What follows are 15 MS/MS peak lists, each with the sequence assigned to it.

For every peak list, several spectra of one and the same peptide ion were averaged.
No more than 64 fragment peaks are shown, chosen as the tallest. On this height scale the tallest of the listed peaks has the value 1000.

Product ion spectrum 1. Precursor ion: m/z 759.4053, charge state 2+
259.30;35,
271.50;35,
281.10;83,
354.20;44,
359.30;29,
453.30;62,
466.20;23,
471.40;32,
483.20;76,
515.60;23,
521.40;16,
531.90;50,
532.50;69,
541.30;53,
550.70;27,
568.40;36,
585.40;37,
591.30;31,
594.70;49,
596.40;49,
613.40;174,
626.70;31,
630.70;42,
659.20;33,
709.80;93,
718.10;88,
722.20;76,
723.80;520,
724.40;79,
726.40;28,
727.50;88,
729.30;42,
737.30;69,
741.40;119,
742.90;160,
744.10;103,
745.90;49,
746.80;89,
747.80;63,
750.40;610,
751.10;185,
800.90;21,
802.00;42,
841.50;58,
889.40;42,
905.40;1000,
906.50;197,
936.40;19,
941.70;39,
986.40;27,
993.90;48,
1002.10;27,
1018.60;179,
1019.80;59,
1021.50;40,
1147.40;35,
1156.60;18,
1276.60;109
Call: QIEELPYIM(ox)IPR - 0.90
Interpreted peaks:
* 532.50 = y4+
* 905.40 = y7+
* 453.30 = y7++
* 1018.60 = y8+
* 1276.60 = y10+
* 613.40 = b5+
* 986.40 = b8+
* 354.20 = b3-NH3+
* 483.20 = b4-NH3+
* 596.40 = b5-NH3+
* 585.40 = a5+
* 750.40 = precursor-H2O++
* 906.50 = y7+ isotope

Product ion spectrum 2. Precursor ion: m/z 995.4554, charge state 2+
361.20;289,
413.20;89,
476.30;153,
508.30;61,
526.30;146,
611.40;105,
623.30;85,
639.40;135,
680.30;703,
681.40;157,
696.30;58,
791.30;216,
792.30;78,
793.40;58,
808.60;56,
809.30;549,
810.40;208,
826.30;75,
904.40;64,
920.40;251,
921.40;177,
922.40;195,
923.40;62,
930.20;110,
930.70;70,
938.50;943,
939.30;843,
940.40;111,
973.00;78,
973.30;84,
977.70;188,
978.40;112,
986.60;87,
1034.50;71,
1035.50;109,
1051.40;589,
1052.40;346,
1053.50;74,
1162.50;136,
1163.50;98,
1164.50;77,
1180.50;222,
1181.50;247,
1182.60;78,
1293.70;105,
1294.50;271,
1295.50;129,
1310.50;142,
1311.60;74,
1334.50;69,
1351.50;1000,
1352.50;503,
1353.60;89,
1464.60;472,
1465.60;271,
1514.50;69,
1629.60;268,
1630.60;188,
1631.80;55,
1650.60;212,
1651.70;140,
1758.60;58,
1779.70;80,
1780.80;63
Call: LPEGELGNEIEEGFDEGR - 0.99
Interpreted peaks:
* 361.20 = y3+
* 476.30 = y4+
* 623.30 = y5+
* 680.30 = y6+
* 809.30 = y7+
* 938.50 = y8+
* 1051.40 = y9+
* 1180.50 = y10+
* 1294.50 = y11+
* 1351.50 = y12+
* 1464.60 = y13+
* 1650.60 = y15+
* 826.30 = y15++
* 1779.70 = y16+
* 639.40 = b6+
* 696.30 = b7+
* 1181.50 = b11+
* 1310.50 = b12+
* 1514.50 = b14+
* 1629.60 = b15+
* 1758.60 = b16+
* 791.30 = y7-H2O+
* 920.40 = y8-H2O+
* 1162.50 = y10-H2O+
* 1334.50 = y12-NH3+
* 508.30 = b5-H2O+
* 922.40 = b9-NH3+
* 1035.50 = b10-NH3+
* 611.40 = a6+
* 526.30 = b5+ or y9++
* 986.60 = precursor-H2O++
* 681.40 = y6+ isotope
* 923.40 = b9-NH3+ isotope
* 1182.60 = b11+ isotope
* 1295.50 = y11+ isotope
* 1311.60 = b12+ isotope
* 1352.50 = y12+ isotope
* 1465.60 = y13+ isotope
* 1630.60 = b15+ isotope
* 1651.70 = y15+ isotope
* 1780.80 = y16+ isotope

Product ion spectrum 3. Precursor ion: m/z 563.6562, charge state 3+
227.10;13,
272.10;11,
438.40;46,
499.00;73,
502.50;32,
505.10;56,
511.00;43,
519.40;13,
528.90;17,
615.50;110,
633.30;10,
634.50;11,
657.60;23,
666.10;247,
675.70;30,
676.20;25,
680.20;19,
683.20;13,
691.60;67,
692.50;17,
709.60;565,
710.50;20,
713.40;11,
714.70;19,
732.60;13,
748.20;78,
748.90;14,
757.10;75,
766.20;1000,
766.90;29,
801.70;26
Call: SALSTLLTAVVSERNK - 0.99
Interpreted peaks:
* 502.50 = y9++
* 615.50 = y11++
* 666.10 = y12++
* 709.60 = y13++
* 766.20 = y14++
* 801.70 = y15++
* 757.10 = y14-H2O++

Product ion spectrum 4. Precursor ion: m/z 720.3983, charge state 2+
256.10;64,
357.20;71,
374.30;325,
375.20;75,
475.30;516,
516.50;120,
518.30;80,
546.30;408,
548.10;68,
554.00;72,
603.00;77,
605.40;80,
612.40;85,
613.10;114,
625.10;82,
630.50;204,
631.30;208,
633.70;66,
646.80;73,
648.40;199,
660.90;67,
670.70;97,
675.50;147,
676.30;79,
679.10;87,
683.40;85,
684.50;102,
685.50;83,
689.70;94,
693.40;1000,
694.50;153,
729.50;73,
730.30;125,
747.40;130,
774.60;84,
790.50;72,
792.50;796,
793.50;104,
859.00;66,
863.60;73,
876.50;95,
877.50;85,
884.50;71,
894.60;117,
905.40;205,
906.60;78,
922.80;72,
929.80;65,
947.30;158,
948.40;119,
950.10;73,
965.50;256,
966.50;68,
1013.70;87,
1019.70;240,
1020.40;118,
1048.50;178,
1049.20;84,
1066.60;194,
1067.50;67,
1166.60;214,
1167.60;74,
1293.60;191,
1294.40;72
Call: SSVFNLVFATNIK - 0.99
Interpreted peaks:
* 374.30 = y3+
* 475.30 = y4+
* 546.30 = y5+
* 693.40 = y6+
* 792.50 = y7+
* 1019.70 = y9+
* 1166.60 = y10+
* 648.40 = b6+
* 747.40 = b7+
* 894.60 = b8+
* 965.50 = b9+
* 1066.60 = b10+
* 1293.60 = b12+
* 357.20 = y3-NH3+
* 256.10 = b3-H2O+
* 518.30 = b5-NH3+
* 631.30 = b6-NH3+
* 729.50 = b7-H2O+
* 730.30 = b7-NH3+
* 876.50 = b8-H2O+
* 1048.50 = b10-H2O+
* 375.20 = y3+ isotope
* 694.50 = y6+ isotope
* 793.50 = y7+ isotope
* 966.50 = b9+ isotope
* 1067.50 = b10+ isotope
* 1167.60 = y10+ isotope
* 1294.40 = b12+ isotope

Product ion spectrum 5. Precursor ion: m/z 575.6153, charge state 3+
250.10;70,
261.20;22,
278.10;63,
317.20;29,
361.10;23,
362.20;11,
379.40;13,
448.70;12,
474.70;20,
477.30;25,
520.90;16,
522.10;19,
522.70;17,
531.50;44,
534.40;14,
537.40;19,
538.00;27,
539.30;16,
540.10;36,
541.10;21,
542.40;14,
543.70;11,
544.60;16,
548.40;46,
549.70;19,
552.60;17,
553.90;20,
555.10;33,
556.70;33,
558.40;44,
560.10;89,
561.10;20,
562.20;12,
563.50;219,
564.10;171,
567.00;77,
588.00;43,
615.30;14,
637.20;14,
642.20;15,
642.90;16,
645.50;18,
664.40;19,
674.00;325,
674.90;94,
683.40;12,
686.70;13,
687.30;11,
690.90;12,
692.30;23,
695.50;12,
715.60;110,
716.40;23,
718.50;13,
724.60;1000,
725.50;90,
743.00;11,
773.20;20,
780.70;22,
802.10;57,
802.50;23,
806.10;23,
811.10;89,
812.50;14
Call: NYTGDILHFGM(ox)ALEK - 0.99
Interpreted peaks:
* 588.00 = y10++
* 674.00 = y12++
* 724.60 = y13++
* 806.10 = y14++
* 278.10 = b2+
* 560.10 = b10++
* 715.60 = y13-H2O++
* 361.10 = b3-H2O+
* 250.10 = a2+

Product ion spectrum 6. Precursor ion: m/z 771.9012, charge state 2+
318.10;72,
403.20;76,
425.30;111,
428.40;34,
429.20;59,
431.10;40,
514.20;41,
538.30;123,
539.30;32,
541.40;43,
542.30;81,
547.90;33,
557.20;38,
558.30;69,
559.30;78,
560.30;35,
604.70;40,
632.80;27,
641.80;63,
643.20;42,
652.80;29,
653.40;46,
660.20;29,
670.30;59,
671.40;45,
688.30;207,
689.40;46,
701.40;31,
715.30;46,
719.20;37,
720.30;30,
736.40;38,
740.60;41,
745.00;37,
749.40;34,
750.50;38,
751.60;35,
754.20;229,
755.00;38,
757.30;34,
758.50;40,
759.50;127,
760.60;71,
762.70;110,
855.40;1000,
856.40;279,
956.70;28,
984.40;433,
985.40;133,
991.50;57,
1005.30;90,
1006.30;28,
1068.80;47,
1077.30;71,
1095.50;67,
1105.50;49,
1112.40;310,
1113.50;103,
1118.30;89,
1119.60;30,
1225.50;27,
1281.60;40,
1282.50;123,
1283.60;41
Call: LFGLQEPGYIYSR - 0.99
Interpreted peaks:
* 425.30 = y3+
* 538.30 = y4+
* 701.40 = y5+
* 855.40 = y7+
* 984.40 = y8+
* 1112.40 = y9+
* 1225.50 = y10+
* 1282.50 = y11+
* 715.30 = y12++
* 318.10 = b3+
* 431.10 = b4+
* 559.30 = b5+
* 688.30 = b6+
* 1005.30 = b9+
* 1118.30 = b10+
* 1281.60 = b11+
* 1095.50 = y9-NH3+
* 542.30 = b5-NH3+
* 670.30 = b6-H2O+
* 403.20 = a4+
* 762.70 = precursor-H2O++
* 539.30 = y4+ isotope
* 560.30 = b5+ isotope
* 689.40 = b6+ isotope
* 856.40 = y7+ isotope
* 985.40 = y8+ isotope
* 1006.30 = b9+ isotope
* 1113.50 = y9+ isotope
* 1283.60 = y11+ isotope

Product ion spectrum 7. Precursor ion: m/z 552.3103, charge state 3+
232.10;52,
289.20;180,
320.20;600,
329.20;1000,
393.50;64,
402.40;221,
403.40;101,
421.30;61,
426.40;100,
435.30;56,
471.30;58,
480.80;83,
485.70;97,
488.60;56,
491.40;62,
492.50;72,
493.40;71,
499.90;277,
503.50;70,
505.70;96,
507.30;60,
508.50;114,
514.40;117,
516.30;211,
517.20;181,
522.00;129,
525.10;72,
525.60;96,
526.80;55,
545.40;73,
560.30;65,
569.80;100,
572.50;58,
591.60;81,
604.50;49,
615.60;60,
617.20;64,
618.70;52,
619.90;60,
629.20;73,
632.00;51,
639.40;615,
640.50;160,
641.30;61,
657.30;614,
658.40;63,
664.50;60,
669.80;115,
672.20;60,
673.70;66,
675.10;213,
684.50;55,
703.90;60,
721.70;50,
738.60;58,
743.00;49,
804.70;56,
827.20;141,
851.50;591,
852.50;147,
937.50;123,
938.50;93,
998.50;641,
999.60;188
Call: IPELGLDLFPGTLGGR - 0.99
Interpreted peaks:
* 232.10 = y2+
* 289.20 = y3+
* 402.40 = y4+
* 503.50 = y5+
* 560.30 = y6+
* 657.30 = y7+
* 329.20 = y7++
* 738.60 = b7+
* 851.50 = b8+
* 426.40 = b8++
* 998.50 = b9+
* 499.90 = b9++
* 639.40 = y7-H2O+
* 435.30 = b4-H2O+
* 675.10 = b13-H2O++
* 640.50 = y7-H2O+ isotope
* 852.50 = b8+ isotope
* 999.60 = b9+ isotope

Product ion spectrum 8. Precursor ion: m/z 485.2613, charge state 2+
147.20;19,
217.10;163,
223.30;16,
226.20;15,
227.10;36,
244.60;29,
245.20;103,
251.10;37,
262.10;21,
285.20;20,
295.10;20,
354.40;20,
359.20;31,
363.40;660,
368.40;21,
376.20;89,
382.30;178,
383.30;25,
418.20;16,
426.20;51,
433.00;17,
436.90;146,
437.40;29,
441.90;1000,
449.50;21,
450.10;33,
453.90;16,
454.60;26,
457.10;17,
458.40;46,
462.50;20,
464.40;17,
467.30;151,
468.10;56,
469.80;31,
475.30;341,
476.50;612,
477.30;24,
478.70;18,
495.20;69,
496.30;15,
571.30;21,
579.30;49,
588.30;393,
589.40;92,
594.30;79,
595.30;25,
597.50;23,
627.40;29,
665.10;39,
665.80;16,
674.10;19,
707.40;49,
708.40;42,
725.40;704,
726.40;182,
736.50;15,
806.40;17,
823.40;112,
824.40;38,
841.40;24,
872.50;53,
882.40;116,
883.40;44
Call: PFHIVNDK - 0.99
Interpreted peaks:
* 262.10 = y2+
* 376.20 = y3+
* 475.30 = y4+
* 588.30 = y5+
* 725.40 = y6+
* 363.40 = y6++
* 872.50 = y7+
* 436.90 = y7++
* 245.20 = b2+
* 382.30 = b3+
* 495.20 = b4+
* 594.30 = b5+
* 823.40 = b7+
* 359.20 = y3-NH3+
* 571.30 = y5-NH3+
* 707.40 = y6-H2O+
* 227.10 = b2-H2O+
* 217.10 = a2+
* 467.30 = a4+
* 476.50 = precursor-H2O++
* 383.30 = b3+ isotope
* 496.30 = b4+ isotope
* 589.40 = y5+ isotope
* 595.30 = b5+ isotope
* 726.40 = y6+ isotope
* 824.40 = b7+ isotope

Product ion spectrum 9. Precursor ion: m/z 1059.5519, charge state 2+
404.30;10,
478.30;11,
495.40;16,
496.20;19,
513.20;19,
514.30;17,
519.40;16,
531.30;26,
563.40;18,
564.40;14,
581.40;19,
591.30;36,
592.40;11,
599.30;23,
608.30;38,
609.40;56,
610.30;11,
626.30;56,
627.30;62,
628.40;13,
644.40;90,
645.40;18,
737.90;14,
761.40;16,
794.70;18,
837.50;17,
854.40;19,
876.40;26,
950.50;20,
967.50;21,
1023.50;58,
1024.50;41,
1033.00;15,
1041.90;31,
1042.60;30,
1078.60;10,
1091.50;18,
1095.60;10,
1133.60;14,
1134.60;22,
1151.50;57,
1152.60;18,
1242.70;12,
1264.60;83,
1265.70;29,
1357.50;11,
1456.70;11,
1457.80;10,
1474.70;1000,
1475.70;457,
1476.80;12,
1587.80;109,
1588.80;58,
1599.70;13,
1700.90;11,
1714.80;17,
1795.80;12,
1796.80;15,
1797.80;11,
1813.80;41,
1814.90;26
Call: SSENLLPILQFDELDVSAK - 0.99
Interpreted peaks:
* 761.40 = y7+
* 876.40 = y8+
* 1023.50 = y9+
* 1151.50 = y10+
* 1264.60 = y11+
* 1474.70 = y13+
* 1587.80 = y14+
* 531.30 = b5+
* 644.40 = b6+
* 967.50 = b9+
* 1095.60 = b10+
* 1714.80 = b15+
* 1813.80 = b16+
* 1134.60 = y10-NH3+
* 626.30 = b6-H2O+
* 627.30 = b6-NH3+
* 950.50 = b9-NH3+
* 628.40 = b6-NH3+ isotope
* 645.40 = b6+ isotope
* 1024.50 = y9+ isotope
* 1152.60 = y10+ isotope
* 1265.70 = y11+ isotope
* 1475.70 = y13+ isotope
* 1588.80 = y14+ isotope

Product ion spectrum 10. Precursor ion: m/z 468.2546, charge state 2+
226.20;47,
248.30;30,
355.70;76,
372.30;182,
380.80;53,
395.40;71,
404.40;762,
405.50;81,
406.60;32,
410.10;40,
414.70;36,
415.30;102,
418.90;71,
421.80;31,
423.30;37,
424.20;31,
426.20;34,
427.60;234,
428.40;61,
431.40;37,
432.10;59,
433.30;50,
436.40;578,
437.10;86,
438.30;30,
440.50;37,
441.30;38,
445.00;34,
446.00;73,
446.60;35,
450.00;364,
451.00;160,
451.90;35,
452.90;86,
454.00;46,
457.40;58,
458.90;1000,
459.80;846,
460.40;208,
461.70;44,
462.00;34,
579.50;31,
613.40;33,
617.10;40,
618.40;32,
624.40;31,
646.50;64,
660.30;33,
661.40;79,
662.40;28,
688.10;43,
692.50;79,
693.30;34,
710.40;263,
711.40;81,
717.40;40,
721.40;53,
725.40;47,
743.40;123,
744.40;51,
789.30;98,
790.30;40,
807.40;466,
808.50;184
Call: KPPM(ox)FATK - 0.99
Interpreted peaks:
* 248.30 = y2+
* 613.40 = y5+
* 710.40 = y6+
* 807.40 = y7+
* 404.40 = y7++
* 226.20 = b2+
* 789.30 = b7+
* 458.90 = precursor-H2O++
* 711.40 = y6+ isotope
* 808.50 = y7+ isotope

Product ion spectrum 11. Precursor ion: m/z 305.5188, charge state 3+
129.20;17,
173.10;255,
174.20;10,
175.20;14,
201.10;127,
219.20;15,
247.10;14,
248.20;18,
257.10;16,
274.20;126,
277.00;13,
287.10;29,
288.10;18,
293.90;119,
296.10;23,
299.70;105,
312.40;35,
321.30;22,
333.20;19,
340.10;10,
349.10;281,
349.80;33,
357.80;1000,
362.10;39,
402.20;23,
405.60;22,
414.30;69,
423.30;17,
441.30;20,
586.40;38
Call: SLKPSQVR - 0.99
Interpreted peaks:
* 274.20 = y2+
* 402.20 = y3+
* 586.40 = y5+
* 293.90 = y5++
* 357.80 = y6++
* 414.30 = y7++
* 201.10 = b2+
* 321.30 = b6++
* 173.10 = a2+
* 349.10 = y6-H2O++ or y6-NH3++
* 299.70 = precursor-H2O+++

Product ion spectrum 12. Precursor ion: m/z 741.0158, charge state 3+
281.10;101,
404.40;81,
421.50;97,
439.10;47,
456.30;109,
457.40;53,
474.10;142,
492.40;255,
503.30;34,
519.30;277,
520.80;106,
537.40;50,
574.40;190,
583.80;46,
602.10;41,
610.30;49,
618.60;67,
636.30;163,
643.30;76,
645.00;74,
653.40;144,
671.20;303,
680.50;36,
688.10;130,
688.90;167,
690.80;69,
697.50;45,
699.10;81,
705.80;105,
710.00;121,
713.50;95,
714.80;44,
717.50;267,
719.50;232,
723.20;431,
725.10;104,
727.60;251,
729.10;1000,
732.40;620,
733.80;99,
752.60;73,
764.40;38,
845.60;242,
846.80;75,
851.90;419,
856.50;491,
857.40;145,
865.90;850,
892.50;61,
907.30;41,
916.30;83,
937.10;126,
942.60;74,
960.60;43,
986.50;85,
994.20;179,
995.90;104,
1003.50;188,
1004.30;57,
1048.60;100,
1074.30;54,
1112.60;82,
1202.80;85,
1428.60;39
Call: SESSTPAQQSAAGSSINVDTAGR - 0.99
Interpreted peaks:
* 404.40 = y4+
* 519.30 = y5+
* 732.40 = y7+
* 845.60 = y8+
* 574.40 = y12++
* 653.40 = y14++
* 717.50 = y15++
* 865.90 = y18++
* 916.30 = y19++
* 1003.50 = b10+
* 602.10 = b13++
* 688.90 = b15++
* 851.90 = b18++
* 995.90 = b21++
* 856.50 = y18-H2O++
* 994.20 = y21-H2O++
* 636.30 = b14-H2O++
* 986.50 = b10-NH3+ or b21-H2O++

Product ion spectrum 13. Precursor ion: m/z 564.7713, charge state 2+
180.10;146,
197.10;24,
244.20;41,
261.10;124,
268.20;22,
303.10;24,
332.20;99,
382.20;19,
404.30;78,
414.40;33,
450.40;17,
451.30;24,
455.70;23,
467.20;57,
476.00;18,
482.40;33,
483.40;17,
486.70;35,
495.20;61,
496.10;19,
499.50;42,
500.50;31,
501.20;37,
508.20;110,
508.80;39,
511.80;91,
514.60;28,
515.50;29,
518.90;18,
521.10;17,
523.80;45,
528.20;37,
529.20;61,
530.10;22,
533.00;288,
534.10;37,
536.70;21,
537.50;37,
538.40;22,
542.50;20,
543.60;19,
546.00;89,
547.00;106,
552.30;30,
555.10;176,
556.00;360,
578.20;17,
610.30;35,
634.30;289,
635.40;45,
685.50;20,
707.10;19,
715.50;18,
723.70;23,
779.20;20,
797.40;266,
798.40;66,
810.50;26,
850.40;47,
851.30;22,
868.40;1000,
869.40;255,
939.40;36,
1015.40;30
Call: IM(ox)AYTETQR - 0.99
Interpreted peaks:
* 303.10 = y2+
* 404.30 = y3+
* 634.30 = y5+
* 797.40 = y6+
* 868.40 = y7+
* 1015.40 = y8+
* 508.20 = y8++
* 261.10 = b2+
* 332.20 = b3+
* 495.20 = b4+
* 850.40 = y7-H2O+
* 467.20 = a4+
* 556.00 = precursor-H2O++
* 496.10 = b4+ isotope
* 635.40 = y5+ isotope
* 869.40 = y7+ isotope

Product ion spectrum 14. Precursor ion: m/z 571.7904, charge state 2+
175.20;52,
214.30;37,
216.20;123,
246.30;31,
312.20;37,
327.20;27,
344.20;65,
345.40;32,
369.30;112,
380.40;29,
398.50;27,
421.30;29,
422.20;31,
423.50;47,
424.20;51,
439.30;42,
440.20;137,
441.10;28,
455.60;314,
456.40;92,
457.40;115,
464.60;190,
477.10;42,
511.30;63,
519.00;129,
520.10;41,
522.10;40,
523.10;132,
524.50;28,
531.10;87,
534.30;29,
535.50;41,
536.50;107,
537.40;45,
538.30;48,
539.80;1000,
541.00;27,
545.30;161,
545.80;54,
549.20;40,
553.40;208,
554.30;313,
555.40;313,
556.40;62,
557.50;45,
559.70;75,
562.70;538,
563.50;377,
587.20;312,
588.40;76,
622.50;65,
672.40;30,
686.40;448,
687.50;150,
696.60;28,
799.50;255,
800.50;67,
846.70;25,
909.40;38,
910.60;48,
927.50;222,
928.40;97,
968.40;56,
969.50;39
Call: SQQLVM(ox)AGHR - 0.99
Interpreted peaks:
* 175.20 = y1+
* 312.20 = y2+
* 369.30 = y3+
* 587.20 = y5+
* 686.40 = y6+
* 799.50 = y7+
* 927.50 = y8+
* 464.60 = y8++
* 216.20 = b2+
* 344.20 = b3+
* 457.40 = b4+
* 556.40 = b5+
* 422.20 = y4-H2O+
* 910.60 = y8-NH3+
* 327.20 = b3-NH3+
* 439.30 = b4-H2O+
* 538.30 = b5-H2O+
* 440.20 = y4+ or b4-NH3+
* 562.70 = precursor-H2O++
* 687.50 = y6+ isotope
* 800.50 = y7+ isotope
* 928.40 = y8+ isotope

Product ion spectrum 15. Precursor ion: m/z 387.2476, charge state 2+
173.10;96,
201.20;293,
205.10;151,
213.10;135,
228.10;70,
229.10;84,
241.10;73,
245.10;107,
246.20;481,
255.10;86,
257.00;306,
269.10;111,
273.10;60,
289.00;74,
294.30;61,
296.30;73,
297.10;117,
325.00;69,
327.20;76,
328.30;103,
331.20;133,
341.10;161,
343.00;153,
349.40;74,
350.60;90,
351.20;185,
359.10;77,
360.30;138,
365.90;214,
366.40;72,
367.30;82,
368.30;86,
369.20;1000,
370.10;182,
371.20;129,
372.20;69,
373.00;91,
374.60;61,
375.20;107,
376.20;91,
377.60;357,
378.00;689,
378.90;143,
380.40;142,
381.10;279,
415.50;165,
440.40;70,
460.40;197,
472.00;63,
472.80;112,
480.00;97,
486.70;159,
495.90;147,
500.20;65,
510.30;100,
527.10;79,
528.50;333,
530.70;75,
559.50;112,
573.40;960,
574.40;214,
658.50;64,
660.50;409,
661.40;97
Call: ISTILAR - 0.95
Interpreted peaks:
* 246.20 = y2+
* 573.40 = y5+
* 660.50 = y6+
* 201.20 = b2+
* 528.50 = b5+
* 378.00 = precursor-H2O++
* 574.40 = y5+ isotope
* 661.40 = y6+ isotope

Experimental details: Biological source: Schizosaccharomyces pombe. The spectra were recorded with CID fragmentation. Expect fragment mass errors of up to 0.5 m/z.